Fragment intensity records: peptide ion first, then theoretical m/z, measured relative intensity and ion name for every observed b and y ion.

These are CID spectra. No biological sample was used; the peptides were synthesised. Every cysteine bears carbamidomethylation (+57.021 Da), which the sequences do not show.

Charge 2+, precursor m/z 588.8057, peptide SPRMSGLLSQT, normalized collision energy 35
1057.546; 222 "b10" / 929.487; 2222 "b9" / 842.455; 6665 "b8" / 836.418; 222 "y8" / 729.371; 3333 "b7" /
705.378; 222 "y7" / 618.346; 222 "y6" / 616.287; 333 "b6" / 561.324; 1666 "y5" / 559.266; 778 "b5" /
545.290; 222 "y10²⁺" / 529.277; 10000 "b10²⁺" / 472.234; 1111 "b4" / 465.247; 1333 "b9²⁺" / 448.240; 1000 "y4" /
421.731; 1111 "b8²⁺" / 341.193; 333 "b3" / 335.156; 1222 "y3" / 248.124; 555 "y2"

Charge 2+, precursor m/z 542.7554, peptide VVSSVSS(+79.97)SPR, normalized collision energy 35
886.367; 9702 "y8" / 813.339; 300 "b8" / 799.335; 1200 "y7" / 712.303; 1500 "y6" / 613.234; 10000 "y5" /
559.309; 500 "b6" / 526.202; 2200 "y4" / 493.221; 1801 "y9²⁺" / 472.277; 3301 "b5" / 443.687; 2300 "y8²⁺" /
373.208; 800 "b4" / 356.655; 300 "y6²⁺" / 286.176; 700 "b3" / 272.172; 1899 "y2" / 199.144; 2500 "b2" /
175.119; 200 "y1"

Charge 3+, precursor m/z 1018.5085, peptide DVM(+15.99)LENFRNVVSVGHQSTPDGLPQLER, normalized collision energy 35
1576.779; 1600 "b14" / 1534.761; 1200 "y14" / 1519.757; 2400 "b13" / 1477.739; 400 "y13" / 1440.203; 1600 "b26²⁺" /
1420.689; 1200 "b12" / 1340.680; 2000 "y12" / 1333.657; 2400 "b11" / 1290.152; 400 "y23²⁺" / 1234.589; 1200 "b10" /
1225.630; 800 "y22²⁺" / 1212.622; 6001 "y11" / 1206.584; 3601 "b22²⁺" / 1168.609; 800 "y21²⁺" / 1125.590; 2000 "y10" /
1121.531; 5601 "b20²⁺" / 1095.075; 400 "y20²⁺" / 1024.542; 3601 "y9" / 964.968; 3201 "b17²⁺" / 960.003; 1200 "y18²⁺" /
927.489; 800 "y8" / 921.452; 5200 "b16²⁺" / 910.469; 1600 "y17²⁺" / 865.376; 1200 "b7" / 860.934; 2000 "y16²⁺" /
857.422; 1600 "b15²⁺" / 817.418; 1600 "y15²⁺" / 812.462; 10000 "y7" / 767.884; 1200 "y14²⁺" / 739.373; 1600 "y13²⁺" /
642.357; 3601 "y5"

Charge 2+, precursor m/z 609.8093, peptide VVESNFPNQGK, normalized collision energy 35
1072.506; 300 "b10" / 1020.474; 6201 "y9" / 1015.484; 1300 "b9" / 891.432; 3401 "y8" / 887.426; 400 "b8" /
804.400; 1400 "y7" / 773.383; 200 "b7" / 690.357; 3999 "y6" / 676.330; 3301 "b6" / 560.275; 800 "y10²⁺" /
543.289; 10000 "y5" / 529.262; 1500 "b5" / 510.741; 4099 "y9²⁺" / 446.236; 500 "y4" / 415.219; 500 "b4" /
332.193; 400 "y3" / 328.187; 1000 "b3" / 204.134; 800 "y2" / 199.144; 1300 "b2"

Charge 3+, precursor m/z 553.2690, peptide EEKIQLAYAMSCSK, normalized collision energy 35
1046.552; 106 "b9" / 1030.470; 532 "y9" / 975.515; 425 "b8" / 917.386; 851 "y8" / 846.348; 7339 "y7" /
812.451; 851 "b7" / 764.879; 638 "y13²⁺" / 756.347; 745 "b13²⁺" / 741.414; 745 "b6" / 712.831; 638 "b12²⁺" /
700.357; 745 "y12²⁺" / 683.285; 7661 "y6" / 636.310; 213 "y11²⁺" / 632.816; 1170 "b11²⁺" / 628.330; 425 "b5" /
612.248; 10000 "y5" / 589.300; 2234 "b10²⁺" / 579.768; 319 "y10²⁺" / 523.779; 3831 "b9²⁺" / 515.738; 2874 "y9²⁺" /
500.271; 1064 "b4" / 488.261; 4468 "b8²⁺" / 481.208; 5850 "y4" / 459.196; 851 "y8²⁺" / 423.678; 8296 "y7²⁺" /
406.729; 2340 "b7²⁺" / 394.175; 3191 "y3" / 387.187; 319 "b3" / 371.211; 425 "b6²⁺" / 342.146; 1809 "y6²⁺" /
314.669; 213 "b5²⁺" / 306.628; 1170 "y5²⁺" / 259.092; 213 "b2" / 250.639; 106 "b4²⁺" / 241.107; 319 "y4²⁺" /
234.145; 1064 "y2" / 197.591; 213 "y3²⁺"

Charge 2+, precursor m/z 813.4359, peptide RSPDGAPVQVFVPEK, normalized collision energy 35
1479.759; 400 "b14" / 1469.763; 100 "y14" / 1382.731; 100 "y13" / 1253.664; 10000 "b12" / 1170.652; 2000 "y11" /
1154.595; 1500 "b11" / 1042.593; 500 "y9" / 1007.527; 1500 "b10" / 908.458; 1000 "b9" / 780.400; 400 "b8" /
718.413; 300 "y6" / 627.336; 300 "b12²⁺" / 619.345; 500 "y5" / 584.279; 900 "b6" / 577.801; 600 "b11²⁺" /
504.267; 1300 "b10²⁺" / 472.277; 600 "y4" / 456.220; 2200 "b4" / 454.733; 500 "b9²⁺" / 390.704; 100 "b8²⁺" /
373.208; 4600 "y3" / 341.193; 200 "b3" / 276.155; 100 "y2"

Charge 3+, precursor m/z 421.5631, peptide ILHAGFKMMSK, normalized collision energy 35
899.448; 200 "y8" / 828.411; 300 "y7" / 767.456; 100 "b7" / 639.361; 300 "b6" / 575.299; 5298 "y10²⁺" /
558.788; 400 "b10²⁺" / 518.757; 10000 "y9²⁺" / 515.272; 100 "b9²⁺" / 496.226; 800 "y4" / 449.752; 800 "b8²⁺" /
414.709; 400 "y7²⁺" / 384.232; 700 "b7²⁺" / 365.185; 300 "y3" / 364.234; 300 "b3" / 312.664; 100 "y5²⁺" /
248.617; 100 "y4²⁺" / 234.145; 100 "y2" / 227.175; 900 "b2"

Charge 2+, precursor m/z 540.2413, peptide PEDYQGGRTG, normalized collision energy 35
982.422; 3064 "y9" / 903.396; 323 "b8" / 853.380; 9839 "y8" / 747.294; 645 "b7" / 738.353; 4194 "y7" /
633.251; 3386 "b5" / 575.290; 5161 "y6" / 505.193; 3225 "b4" / 502.725; 4355 "b9²⁺" / 491.715; 1936 "y9²⁺" /
452.201; 3547 "b8²⁺" / 447.231; 10000 "y5" / 390.210; 1613 "y4" / 369.680; 161 "y7²⁺" / 342.130; 4194 "b3" /
333.188; 645 "y3" / 288.148; 161 "y6²⁺" / 227.103; 2419 "b2" / 177.087; 161 "y2"

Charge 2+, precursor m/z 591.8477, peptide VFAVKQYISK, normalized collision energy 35
1083.620; 300 "y9" / 1036.583; 1200 "b9" / 949.551; 3201 "b8" / 936.551; 7402 "y8" / 865.514; 3999 "y7" /
836.466; 900 "b7" / 766.446; 7598 "y6" / 673.403; 600 "b6" / 638.351; 3601 "y5" / 545.345; 400 "b5" /
542.313; 9199 "y9²⁺" / 518.795; 200 "b9²⁺" / 510.292; 1400 "y4" / 475.279; 100 "b8²⁺" / 468.779; 10000 "y8²⁺" /
433.261; 700 "y7²⁺" / 417.250; 1000 "b4" / 383.727; 800 "y6²⁺" / 347.229; 600 "y3" / 319.679; 500 "y5²⁺" /
318.181; 4900 "b3" / 273.176; 400 "b5²⁺" / 247.144; 4500 "b2" / 234.145; 2200 "y2"

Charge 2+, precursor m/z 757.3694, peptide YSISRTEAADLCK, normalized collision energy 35
1367.626; 1600 "b12" / 1350.668; 200 "y12" / 1263.636; 200 "y11" / 1207.595; 4199 "b11" / 1150.552; 400 "y10" /
1094.511; 10000 "b10" / 1063.520; 200 "y9" / 979.484; 2100 "b9" / 908.447; 1300 "b8" / 907.419; 800 "y8" /
837.410; 2200 "b7" / 806.371; 300 "y7" / 708.367; 600 "b6" / 684.317; 200 "b12²⁺" / 677.329; 1500 "y6" /
675.838; 500 "y12²⁺" / 632.322; 600 "y11²⁺" / 607.320; 800 "b5" / 606.292; 600 "y5" / 604.301; 300 "b11²⁺" /
575.780; 200 "y10²⁺" / 547.759; 800 "b10²⁺" / 535.254; 1200 "y4" / 420.228; 3101 "y3" / 307.143; 1600 "y2"

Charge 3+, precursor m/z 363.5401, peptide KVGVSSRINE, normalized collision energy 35
618.321; 323 "y5" / 480.759; 645 "y9²⁺" / 471.293; 10000 "b5" / 431.225; 645 "y8²⁺" / 414.259; 4517 "b8²⁺" /
384.261; 2258 "b4" / 375.187; 645 "y3" / 357.716; 9678 "b7²⁺" / 309.664; 323 "y5²⁺" / 285.192; 968 "b3" /
279.666; 323 "b6²⁺" / 262.103; 968 "y2" / 236.150; 1613 "b5²⁺" / 228.171; 323 "b2" / 148.060; 1936 "y1"

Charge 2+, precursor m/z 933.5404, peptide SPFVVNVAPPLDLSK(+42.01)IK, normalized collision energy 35
1436.778; 600 "b14" / 1435.852; 600 "y13" / 1349.746; 100 "b13" / 1336.783; 1200 "y12" / 1236.662; 100 "b12" /
1222.741; 600 "y11" / 1123.672; 5498 "y10" / 1052.635; 10000 "y9" / 955.582; 200 "y8" / 814.446; 3301 "b8" /
745.445; 200 "y6" / 743.409; 2300 "b7" / 644.340; 400 "b6" / 630.419; 300 "y5" / 530.297; 500 "b5" /
517.334; 100 "y4" / 431.229; 400 "b4" / 332.160; 100 "b3"

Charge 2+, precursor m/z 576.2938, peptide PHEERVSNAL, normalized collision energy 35
1054.528; 200 "y9" / 1020.486; 100 "b9" / 949.449; 300 "b8" / 917.469; 6499 "y8" / 835.406; 400 "b7" /
788.426; 1600 "y7" / 748.374; 900 "b6" / 659.383; 600 "y6" / 649.305; 300 "b5" / 527.767; 5200 "y9²⁺" /
510.746; 10000 "b9²⁺" / 503.282; 1000 "y5" / 493.204; 700 "b4" / 475.228; 3501 "b8²⁺" / 459.238; 200 "y8²⁺" /
418.206; 200 "b7²⁺" / 404.214; 200 "y4" / 364.162; 400 "b3" / 317.182; 100 "y3" / 235.119; 3101 "b2"

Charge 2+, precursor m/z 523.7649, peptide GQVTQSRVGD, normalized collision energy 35
913.485; 200 "b9" / 861.442; 5098 "y8" / 856.464; 3501 "b8" / 762.374; 9199 "y7" / 757.395; 5000 "b7" /
661.326; 3201 "y6" / 601.294; 800 "b6" / 533.268; 4900 "y5" / 514.262; 10000 "b5" / 495.254; 900 "y9²⁺" /
457.246; 3701 "b9²⁺" / 446.236; 2200 "y4" / 431.225; 2100 "y8²⁺" / 428.735; 1600 "b8²⁺" / 386.203; 1600 "b4" /
381.691; 200 "y7²⁺" / 379.201; 500 "b7²⁺" / 331.167; 300 "y6²⁺" / 290.135; 2000 "y3" / 285.156; 2800 "b3" /
191.066; 1100 "y2" / 186.087; 3000 "b2"